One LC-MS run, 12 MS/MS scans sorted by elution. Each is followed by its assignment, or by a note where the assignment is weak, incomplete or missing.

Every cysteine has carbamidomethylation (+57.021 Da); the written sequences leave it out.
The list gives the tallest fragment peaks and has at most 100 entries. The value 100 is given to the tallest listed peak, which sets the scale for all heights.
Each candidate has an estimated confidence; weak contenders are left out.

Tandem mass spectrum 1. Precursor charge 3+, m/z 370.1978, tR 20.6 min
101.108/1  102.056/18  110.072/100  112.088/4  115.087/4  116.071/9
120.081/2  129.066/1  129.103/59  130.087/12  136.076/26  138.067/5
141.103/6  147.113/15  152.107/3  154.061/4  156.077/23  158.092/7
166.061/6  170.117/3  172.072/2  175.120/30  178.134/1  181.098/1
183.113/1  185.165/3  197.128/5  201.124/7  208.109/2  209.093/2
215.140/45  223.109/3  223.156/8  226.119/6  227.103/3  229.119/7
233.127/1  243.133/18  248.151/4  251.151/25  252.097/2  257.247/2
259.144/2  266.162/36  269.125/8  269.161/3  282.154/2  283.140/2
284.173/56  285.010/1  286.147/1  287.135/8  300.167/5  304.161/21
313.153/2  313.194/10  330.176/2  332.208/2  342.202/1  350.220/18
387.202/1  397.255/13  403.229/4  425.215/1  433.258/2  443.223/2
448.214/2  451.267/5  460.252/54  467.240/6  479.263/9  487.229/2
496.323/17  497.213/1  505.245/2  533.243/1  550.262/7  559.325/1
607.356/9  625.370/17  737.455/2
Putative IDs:
1. KNSYGVGVER (prob. 0.99)
Peak annotations: a1 at 101.108; imm. E at 102.056; imm. R-NH3 at 112.088; imm. Y at 136.076; y1-NH3 at 158.092; y1 at 175.120; b2-NH3 at 226.119; y2-H2O at 286.147; y2-NH3 at 287.135; y2 at 304.161; b3-NH3 at 313.153; b3 at 330.176; y3 at 403.229; y4-NH3 at 443.223; y4 at 460.252; b5 at 550.262; y5 at 559.325

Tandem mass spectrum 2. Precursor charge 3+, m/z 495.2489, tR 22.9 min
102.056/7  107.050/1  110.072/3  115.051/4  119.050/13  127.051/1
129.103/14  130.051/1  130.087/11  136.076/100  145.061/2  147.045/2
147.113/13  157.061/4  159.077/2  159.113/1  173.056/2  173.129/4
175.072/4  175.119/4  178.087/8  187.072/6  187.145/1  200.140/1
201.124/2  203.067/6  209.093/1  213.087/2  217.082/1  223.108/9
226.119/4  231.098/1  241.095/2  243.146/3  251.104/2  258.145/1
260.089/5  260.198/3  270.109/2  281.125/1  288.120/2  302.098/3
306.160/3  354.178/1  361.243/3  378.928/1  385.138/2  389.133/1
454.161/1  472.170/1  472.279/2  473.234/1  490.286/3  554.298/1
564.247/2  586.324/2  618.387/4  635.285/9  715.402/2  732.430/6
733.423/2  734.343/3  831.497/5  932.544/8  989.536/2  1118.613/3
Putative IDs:
1. YSDGETVNKETLK (prob. 0.99)
Peak annotations: imm. E at 102.056; y1-H2O at 129.103; y1-NH3 at 130.087; imm. Y at 136.076; DG-CO internal at 145.061; y1 at 147.113; GE-CO internal at 159.077; DG internal at 173.056; TV-CO internal at 173.129; SD-CO internal at 175.072; GE internal at 187.072; TV internal at 201.124; SD internal at 203.067; ET-H2O internal at 213.087; a2 at 223.108; ET internal at 231.098; NK internal at 243.146; b2 at 251.104; KE internal at 258.145; SDG internal at 260.089; y2 at 260.198; GET-H2O internal at 270.109; GET internal at 288.120; DGE internal at 302.098; y3 at 361.243; SDGE internal at 389.133; y4-H2O at 472.279; NKET internal at 473.234; y4 at 490.286; y5 at 618.387; y6-NH3 at 715.402; y6 at 732.430; y7 at 831.497; y8 at 932.544; y10 at 1118.613

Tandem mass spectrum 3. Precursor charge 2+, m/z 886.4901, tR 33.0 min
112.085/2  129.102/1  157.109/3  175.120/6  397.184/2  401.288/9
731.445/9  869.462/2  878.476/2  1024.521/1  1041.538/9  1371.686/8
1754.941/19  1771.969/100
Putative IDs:
1. RQEILNATDKSDIIR (prob. 0.60)
Peak annotations: y1-H2O at 157.109; y1 at 175.120; b3-NH3 at 397.184; y3 at 401.288; y6 at 731.445; b9-NH3 at 1024.521; b9 at 1041.538; b12 at 1371.686; precursor at 1771.969

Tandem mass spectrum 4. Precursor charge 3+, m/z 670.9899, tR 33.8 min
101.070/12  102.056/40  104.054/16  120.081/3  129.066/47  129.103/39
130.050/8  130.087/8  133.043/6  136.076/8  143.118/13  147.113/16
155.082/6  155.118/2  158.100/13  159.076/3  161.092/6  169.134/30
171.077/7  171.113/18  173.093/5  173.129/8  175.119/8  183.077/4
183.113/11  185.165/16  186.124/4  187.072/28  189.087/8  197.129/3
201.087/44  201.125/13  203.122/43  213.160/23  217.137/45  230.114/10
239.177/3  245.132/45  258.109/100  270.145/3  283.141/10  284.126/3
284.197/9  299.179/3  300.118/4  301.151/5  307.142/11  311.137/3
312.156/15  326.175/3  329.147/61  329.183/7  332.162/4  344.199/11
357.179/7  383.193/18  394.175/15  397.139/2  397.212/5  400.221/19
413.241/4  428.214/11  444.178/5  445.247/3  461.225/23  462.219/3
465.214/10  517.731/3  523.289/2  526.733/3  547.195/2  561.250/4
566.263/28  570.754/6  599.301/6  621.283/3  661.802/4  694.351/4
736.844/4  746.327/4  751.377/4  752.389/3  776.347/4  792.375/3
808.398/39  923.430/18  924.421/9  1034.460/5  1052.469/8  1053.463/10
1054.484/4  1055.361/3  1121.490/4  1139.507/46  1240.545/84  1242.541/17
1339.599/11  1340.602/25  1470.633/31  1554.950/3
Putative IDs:
1. AGEAVIMVTSEDGGKTASCK (prob. 0.99)
Peak annotations: a2 at 101.070; imm. E at 102.056; imm. M at 104.054; b2 at 129.066; y1-H2O at 129.103; y1-NH3 at 130.087; imm. C(cam) at 133.043; AV-CO internal at 143.118; y1 at 147.113; TA-H2O internal at 155.082; AS internal at 159.076; TS-CO internal at 161.092; TS-H2O internal at 171.077; AV internal at 171.113; TA internal at 173.093; VT-CO internal at 173.129; EA-H2O internal at 183.077; VT-H2O internal at 183.113; VI-CO internal at 185.165; GK internal at 186.124; GE internal at 187.072; TS internal at 189.087; EA internal at 201.087; VT internal at 201.125; VI internal at 213.160; IM-CO internal at 217.137; a3 at 230.114; IM internal at 245.132; b3 at 258.109; AVI internal at 284.197; a4 at 301.151; y2 at 307.142; b4-H2O at 311.137; b4 at 329.147; MVT internal at 332.162; VIM internal at 344.199; GEAV internal at 357.179; y3 at 394.175; a5 at 400.221; EAVI internal at 413.241; b5 at 428.214; IMVT internal at 445.247; y9(2+) at 462.219; y4 at 465.214; y10-H2O(2+) at 517.731; b6-H2O at 523.289; y10(2+) at 526.733; y11-H2O(2+) at 561.250; y5 at 566.263; y13-NH3(2+) at 661.802; y6 at 694.351; y7 at 751.377; y15(2+) at 792.375; y8 at 808.398; y9 at 923.430; b19-NH3(2+) at 924.421; y10-H2O at 1034.460; y10 at 1052.469; y11-H2O at 1121.490; y11 at 1139.507; y12 at 1240.545; y13 at 1339.599; y14 at 1470.633

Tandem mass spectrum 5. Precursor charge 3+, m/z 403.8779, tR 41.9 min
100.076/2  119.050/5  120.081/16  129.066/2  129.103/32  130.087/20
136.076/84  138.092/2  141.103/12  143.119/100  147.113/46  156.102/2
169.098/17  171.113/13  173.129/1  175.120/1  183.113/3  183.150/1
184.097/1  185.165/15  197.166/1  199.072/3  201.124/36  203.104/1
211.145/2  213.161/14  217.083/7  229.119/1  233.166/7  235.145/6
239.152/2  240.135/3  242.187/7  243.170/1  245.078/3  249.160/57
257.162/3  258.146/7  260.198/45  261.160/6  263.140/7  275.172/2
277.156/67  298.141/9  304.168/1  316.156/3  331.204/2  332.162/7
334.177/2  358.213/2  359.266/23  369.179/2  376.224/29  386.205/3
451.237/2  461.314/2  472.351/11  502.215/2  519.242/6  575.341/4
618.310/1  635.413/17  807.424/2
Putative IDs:
1. FLPAYVDEQK (prob. 0.99)
Peak annotations: imm. F at 120.081; y1-H2O at 129.103; y1-NH3 at 130.087; imm. Y at 136.076; y2(2+) at 138.092; y1 at 147.113; a2 at 233.166; y2-H2O at 257.162; y2-NH3 at 258.146; b2 at 261.160; y2 at 275.172; PAY internal at 332.162; AYV internal at 334.177; b3 at 358.213; y3-H2O at 386.205; y4-NH3 at 502.215; y4 at 519.242; y5 at 618.310

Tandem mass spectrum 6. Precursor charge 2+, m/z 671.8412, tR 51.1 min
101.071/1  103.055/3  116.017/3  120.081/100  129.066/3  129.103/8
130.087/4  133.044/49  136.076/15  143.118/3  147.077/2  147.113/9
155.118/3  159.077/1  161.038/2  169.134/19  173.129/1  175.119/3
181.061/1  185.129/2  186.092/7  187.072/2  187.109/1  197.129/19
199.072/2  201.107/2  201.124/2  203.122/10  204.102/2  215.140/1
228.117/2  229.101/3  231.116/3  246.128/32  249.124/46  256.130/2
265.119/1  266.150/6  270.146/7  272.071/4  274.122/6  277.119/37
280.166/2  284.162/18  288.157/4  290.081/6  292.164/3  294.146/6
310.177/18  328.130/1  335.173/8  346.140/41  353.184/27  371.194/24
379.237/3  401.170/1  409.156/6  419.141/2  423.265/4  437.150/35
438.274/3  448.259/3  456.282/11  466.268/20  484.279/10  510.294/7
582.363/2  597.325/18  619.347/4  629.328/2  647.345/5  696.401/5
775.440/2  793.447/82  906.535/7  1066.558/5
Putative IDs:
1. FECIPVSSIYK (prob. 0.99)
Peak annotations: imm. F at 120.081; y1-H2O at 129.103; y1-NH3 at 130.087; imm. C(cam) at 133.044; imm. Y at 136.076; y1 at 147.113; PV-CO internal at 169.134; SI-CO internal at 173.129; VS internal at 187.109; PV internal at 197.129; SI internal at 201.124; CI-CO internal at 246.128; a2 at 249.124; PVS-H2O internal at 266.150; SSI-H2O internal at 270.146; EC-H2O internal at 272.071; CI internal at 274.122; b2 at 277.119; PVS internal at 284.162; SSI internal at 288.157; EC internal at 290.081; y2-H2O at 292.164; y2 at 310.177; PVSS internal at 371.194; a3 at 409.156; b3-H2O at 419.141; y3 at 423.265; b3 at 437.150; PVSSI internal at 484.279; y4 at 510.294; y5 at 597.325; PVSSIY internal at 647.345; y6 at 696.401; y7-H2O at 775.440; y7 at 793.447; y8 at 906.535; y9 at 1066.558

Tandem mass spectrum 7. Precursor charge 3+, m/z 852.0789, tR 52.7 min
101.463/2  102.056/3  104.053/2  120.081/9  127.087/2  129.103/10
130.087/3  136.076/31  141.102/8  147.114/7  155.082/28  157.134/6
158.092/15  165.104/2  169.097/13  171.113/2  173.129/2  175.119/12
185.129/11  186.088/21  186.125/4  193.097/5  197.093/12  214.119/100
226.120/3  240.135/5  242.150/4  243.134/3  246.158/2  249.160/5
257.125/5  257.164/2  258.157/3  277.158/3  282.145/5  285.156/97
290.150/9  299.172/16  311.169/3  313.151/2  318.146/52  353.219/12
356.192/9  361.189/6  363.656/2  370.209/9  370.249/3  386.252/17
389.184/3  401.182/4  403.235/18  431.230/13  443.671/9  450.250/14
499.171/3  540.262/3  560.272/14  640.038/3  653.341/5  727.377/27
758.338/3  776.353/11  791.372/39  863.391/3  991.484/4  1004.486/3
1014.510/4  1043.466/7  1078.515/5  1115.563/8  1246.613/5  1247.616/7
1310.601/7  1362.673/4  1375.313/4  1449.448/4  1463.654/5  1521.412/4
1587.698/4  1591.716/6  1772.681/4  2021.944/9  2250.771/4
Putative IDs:
1. VNAIAPGYIETDMTSSLPEDM(ox)RK (prob. 0.90)
Peak annotations: imm. E at 102.056; imm. M at 104.053; y1-H2O at 129.103; y1-NH3 at 130.087; imm. Y at 136.076; y1 at 147.114; a2 at 186.125; b2-NH3 at 197.093; b2 at 214.119; APG internal at 226.120; a3 at 257.164; b3 at 285.156; NAI internal at 299.172; PGY internal at 318.146; AIAP internal at 353.219; NAIA internal at 370.209; y3-CH4SO at 386.252; APGY internal at 389.184; PGYI internal at 431.230; y3 at 450.250; PGYIE internal at 560.272; y6-CH4SO at 727.377; y6 at 791.372; y8 at 991.484; y18(2+) at 1043.466; y9 at 1078.515; y10-CH4SO at 1115.563; y11-CH4SO at 1246.613; y11-CH4SO M+1 at 1247.616; y11 at 1310.601; y18-CH4SO at 2021.944

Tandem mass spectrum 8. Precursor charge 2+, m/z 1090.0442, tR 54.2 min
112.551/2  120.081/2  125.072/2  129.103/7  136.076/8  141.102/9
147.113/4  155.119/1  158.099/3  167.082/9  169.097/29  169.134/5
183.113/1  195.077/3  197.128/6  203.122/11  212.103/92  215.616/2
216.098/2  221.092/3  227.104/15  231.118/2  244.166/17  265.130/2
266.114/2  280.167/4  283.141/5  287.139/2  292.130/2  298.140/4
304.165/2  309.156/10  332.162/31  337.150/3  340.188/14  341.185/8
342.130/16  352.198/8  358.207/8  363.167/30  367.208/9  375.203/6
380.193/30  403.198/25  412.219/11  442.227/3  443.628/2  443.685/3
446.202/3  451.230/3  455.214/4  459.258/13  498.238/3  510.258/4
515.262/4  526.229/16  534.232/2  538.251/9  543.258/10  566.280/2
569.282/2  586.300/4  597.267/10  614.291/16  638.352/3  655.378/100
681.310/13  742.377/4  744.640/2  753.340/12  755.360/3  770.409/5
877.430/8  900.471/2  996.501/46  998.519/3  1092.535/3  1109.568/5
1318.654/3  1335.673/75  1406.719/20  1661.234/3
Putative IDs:
1. MVPNPAYAPELPEDPVTNPK (prob. 0.99)
Peak annotations: y1-H2O at 129.103; imm. Y at 136.076; y1 at 147.113; a2 at 203.122; b2 at 231.118; y2 at 244.166; NPA internal at 283.141; APE internal at 298.140; PNP internal at 309.156; PAY internal at 332.162; PEL internal at 340.188; y3-NH3 at 341.185; PED internal at 342.130; y3 at 358.207; PNPA internal at 380.193; PAYA internal at 403.198; PVTN internal at 412.219; y4-NH3 at 442.227; NPAY internal at 446.202; LPED internal at 455.214; y4 at 459.258; PEDPV internal at 538.251; PNPAY internal at 543.258; PELPE internal at 566.280; PNPAYA internal at 614.291; y6-NH3 at 638.352; y6 at 655.378; PELPED internal at 681.310; b7-H2O at 755.360; y7 at 770.409; y9 at 996.501; y12-NH3 at 1318.654; y12 at 1335.673; y13 at 1406.719

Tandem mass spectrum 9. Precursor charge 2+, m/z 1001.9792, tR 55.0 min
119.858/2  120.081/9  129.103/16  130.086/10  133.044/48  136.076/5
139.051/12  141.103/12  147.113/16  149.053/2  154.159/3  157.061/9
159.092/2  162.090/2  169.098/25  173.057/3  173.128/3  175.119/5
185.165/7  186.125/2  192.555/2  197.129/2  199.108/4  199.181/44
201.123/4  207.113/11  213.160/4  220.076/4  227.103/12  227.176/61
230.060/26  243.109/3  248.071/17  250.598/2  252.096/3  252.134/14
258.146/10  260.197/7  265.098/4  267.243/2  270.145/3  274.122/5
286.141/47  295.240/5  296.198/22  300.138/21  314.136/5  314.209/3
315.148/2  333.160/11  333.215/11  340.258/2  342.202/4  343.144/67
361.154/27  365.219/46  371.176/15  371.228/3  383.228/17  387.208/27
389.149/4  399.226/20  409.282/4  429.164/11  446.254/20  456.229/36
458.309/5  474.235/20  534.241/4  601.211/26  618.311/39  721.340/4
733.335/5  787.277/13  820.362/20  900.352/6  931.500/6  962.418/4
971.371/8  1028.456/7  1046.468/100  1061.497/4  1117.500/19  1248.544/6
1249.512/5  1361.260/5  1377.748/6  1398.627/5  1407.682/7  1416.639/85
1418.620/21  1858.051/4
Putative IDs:
1. LLCSIPAMAPESDGDGELK (prob. 0.99)
Peak annotations: y1-H2O at 129.103; y1-NH3 at 130.086; imm. C(cam) at 133.044; PA-CO internal at 141.103; y1 at 147.113; PA internal at 169.098; SI-CO internal at 173.128; PE-CO internal at 199.108; a2 at 199.181; SI internal at 201.123; CS-CO internal at 220.076; PE internal at 227.103; b2 at 227.176; CS-H2O internal at 230.060; CS internal at 248.071; y2 at 260.197; LC internal at 274.122; PAM internal at 300.138; PES internal at 314.136; LCS-H2O internal at 343.144; LCS internal at 361.154; PAMA internal at 371.176; y3-H2O at 371.228; b3 at 387.208; PESD internal at 429.164; y4 at 446.254; b4-H2O at 456.229; b4 at 474.235; PESDGD internal at 601.211; y6 at 618.311; y7 at 733.335; y8 at 820.362; y10-H2O at 1028.456; y10 at 1046.468; y11 at 1117.500; y12 at 1248.544; y14-H2O at 1398.627; y14 at 1416.639
Probable second peptide in the scan: DGLLVEGKDSPYANVISVK (2+, m/z 1002.54): b2 at 173.057; b3 at 286.141; y3 at 333.215; b4 at 399.226; y13 at 1377.748

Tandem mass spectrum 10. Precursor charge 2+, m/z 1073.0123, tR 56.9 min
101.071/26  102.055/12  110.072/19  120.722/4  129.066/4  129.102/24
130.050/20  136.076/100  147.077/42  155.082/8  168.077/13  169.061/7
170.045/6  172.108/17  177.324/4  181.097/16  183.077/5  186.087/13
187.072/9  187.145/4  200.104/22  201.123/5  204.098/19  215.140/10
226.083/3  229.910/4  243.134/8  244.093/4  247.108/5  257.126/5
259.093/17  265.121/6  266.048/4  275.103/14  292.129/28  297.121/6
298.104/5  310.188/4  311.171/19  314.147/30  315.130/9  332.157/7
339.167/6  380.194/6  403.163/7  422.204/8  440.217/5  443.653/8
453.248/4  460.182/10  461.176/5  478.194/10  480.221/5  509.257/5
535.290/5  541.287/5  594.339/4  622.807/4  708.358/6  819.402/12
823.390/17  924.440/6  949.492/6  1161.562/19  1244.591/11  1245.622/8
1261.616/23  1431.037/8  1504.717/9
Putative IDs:
1. QAGVTLEHLNDTIEEYQGQ (prob. 0.90)
Peak annotations: a1 at 101.071; imm. E at 102.055; imm. H at 110.072; y1-H2O at 129.066; y1-NH3 at 130.050; imm. Y at 136.076; y1 at 147.077; a2 at 172.108; b2-NH3 at 183.077; y2-H2O at 186.087; y2-NH3 at 187.072; TL-CO internal at 187.145; b2 at 200.104; VT internal at 201.123; y2 at 204.098; TL internal at 215.140; LE internal at 243.134; b3 at 257.126; EE internal at 259.093; YQ internal at 292.129; y3-H2O at 314.147; y3-NH3 at 315.130; y3 at 332.157; b4-NH3 at 339.167; LEH internal at 380.194; b5-NH3 at 440.217; y4-NH3 at 478.194; HLND internal at 480.221; b8-NH3 at 819.402; b11-NH3 at 1161.562; b12-H2O at 1261.616; b14-NH3 at 1504.717

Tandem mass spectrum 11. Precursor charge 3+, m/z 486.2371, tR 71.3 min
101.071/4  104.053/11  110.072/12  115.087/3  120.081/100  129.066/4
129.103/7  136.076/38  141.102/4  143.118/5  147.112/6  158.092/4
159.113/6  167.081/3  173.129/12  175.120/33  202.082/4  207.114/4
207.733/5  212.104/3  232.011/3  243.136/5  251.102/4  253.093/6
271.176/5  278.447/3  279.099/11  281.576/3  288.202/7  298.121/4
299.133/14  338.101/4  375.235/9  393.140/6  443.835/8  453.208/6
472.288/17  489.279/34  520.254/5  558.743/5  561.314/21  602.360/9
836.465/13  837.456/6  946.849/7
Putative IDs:
1. YDNPMSFLNSLR (prob. 0.99)
Peak annotations: imm. M at 104.053; imm. F at 120.081; imm. Y at 136.076; y1-NH3 at 158.092; y1 at 175.120; NS internal at 202.082; NP internal at 212.104; a2 at 251.102; y2-NH3 at 271.176; b2 at 279.099; y2 at 288.202; y3 at 375.235; b3 at 393.140; y4 at 489.279; y5 at 602.360; y7 at 836.465

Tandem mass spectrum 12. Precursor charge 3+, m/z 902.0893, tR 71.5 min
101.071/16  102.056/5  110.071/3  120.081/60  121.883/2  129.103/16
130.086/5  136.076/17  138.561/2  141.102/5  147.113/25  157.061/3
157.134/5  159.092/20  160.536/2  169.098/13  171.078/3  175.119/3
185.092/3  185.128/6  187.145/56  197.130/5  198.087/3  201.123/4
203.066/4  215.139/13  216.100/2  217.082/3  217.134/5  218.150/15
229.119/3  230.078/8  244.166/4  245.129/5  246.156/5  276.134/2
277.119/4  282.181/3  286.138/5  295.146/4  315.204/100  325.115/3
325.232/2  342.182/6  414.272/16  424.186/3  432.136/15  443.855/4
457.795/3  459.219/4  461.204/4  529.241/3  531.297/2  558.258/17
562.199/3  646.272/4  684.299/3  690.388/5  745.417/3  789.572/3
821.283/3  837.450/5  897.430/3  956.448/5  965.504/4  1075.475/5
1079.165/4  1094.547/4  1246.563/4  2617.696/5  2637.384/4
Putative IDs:
1. TISDNDFPPFTDSSNTQFFEVPAK (prob. 0.90)
Peak annotations: imm. Q at 101.071; imm. E at 102.056; imm. F at 120.081; y1-H2O at 129.103; y1-NH3 at 130.086; PA-CO internal at 141.102; y1 at 147.113; PA internal at 169.098; a2 at 187.145; b2-H2O at 197.130; NT-H2O internal at 198.087; y2-NH3 at 201.123; SD internal at 203.066; b2 at 215.139; NT internal at 216.100; TD internal at 217.082; FP-CO internal at 217.134; y2 at 218.150; EV internal at 229.119; DN internal at 230.078; FP internal at 245.129; QF internal at 276.134; FE internal at 277.119; FF internal at 295.146; y3 at 315.204; FPP internal at 342.182; y4 at 414.272; FFE internal at 424.186; SDND internal at 432.136; PFTD internal at 461.204; PPFTD internal at 558.258; b6 at 646.272; y6 at 690.388; y7 at 837.450; y8 at 965.504

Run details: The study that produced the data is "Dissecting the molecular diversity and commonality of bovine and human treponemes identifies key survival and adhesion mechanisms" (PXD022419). The sample: material: cell pellet. Digestion: trypsin. Source instrument: Q Exactive.